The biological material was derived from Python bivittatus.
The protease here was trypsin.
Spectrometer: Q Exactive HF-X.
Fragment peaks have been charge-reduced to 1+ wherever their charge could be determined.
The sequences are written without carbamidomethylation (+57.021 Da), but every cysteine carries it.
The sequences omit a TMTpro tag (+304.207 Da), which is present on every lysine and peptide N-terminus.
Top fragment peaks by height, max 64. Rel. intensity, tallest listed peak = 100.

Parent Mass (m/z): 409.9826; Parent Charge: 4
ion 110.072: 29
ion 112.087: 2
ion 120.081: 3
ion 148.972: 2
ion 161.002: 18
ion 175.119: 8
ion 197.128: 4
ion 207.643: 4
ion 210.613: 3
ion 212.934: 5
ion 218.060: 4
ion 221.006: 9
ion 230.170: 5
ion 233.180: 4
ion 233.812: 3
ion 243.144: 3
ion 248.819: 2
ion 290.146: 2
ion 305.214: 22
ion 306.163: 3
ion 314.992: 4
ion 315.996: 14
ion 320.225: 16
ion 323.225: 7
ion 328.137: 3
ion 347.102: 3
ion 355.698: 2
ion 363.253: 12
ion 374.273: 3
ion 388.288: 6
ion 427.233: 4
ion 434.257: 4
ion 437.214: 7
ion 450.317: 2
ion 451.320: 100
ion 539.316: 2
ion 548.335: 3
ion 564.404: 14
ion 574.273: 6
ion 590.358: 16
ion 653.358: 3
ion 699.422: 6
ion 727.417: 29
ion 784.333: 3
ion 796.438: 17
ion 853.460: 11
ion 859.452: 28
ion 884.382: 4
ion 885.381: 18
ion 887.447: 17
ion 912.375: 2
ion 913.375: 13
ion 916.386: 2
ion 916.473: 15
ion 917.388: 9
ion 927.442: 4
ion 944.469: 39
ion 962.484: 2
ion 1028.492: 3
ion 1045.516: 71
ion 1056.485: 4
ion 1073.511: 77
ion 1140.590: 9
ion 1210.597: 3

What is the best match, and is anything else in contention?
1) ERHCGELK [99%]

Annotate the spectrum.
451.32 (y1), 1073.51 (b6), 1045.52 (a6), 944.47 (b5), 110.07 (imm(H)), 727.42 (b3), 859.45 (a4), 305.21 (tag ion), 887.45 (b4), 590.36 (b2), 916.47 (a5), 564.40 (y2), 699.42 (a3), 434.26 (b1), 1056.49 (b6-NH3), 927.44 (b5-NH3), 218.06 (int CG), 243.14 (b3³⁺), 347.10 (int CGE), 112.09 (imm(R-NH3)), 355.70 (b3-NH3²⁺)

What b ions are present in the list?
b1, b2, b3, b4, b5 and b6.

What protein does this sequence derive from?
Tumor protein D54 isoform X5 (TPD52L2, A0A9F2WEZ6), residues 77 to 84.

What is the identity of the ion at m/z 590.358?
m/z: 590.358 | Ion: b2 | Description: the first 2 residues (ER), charge 1+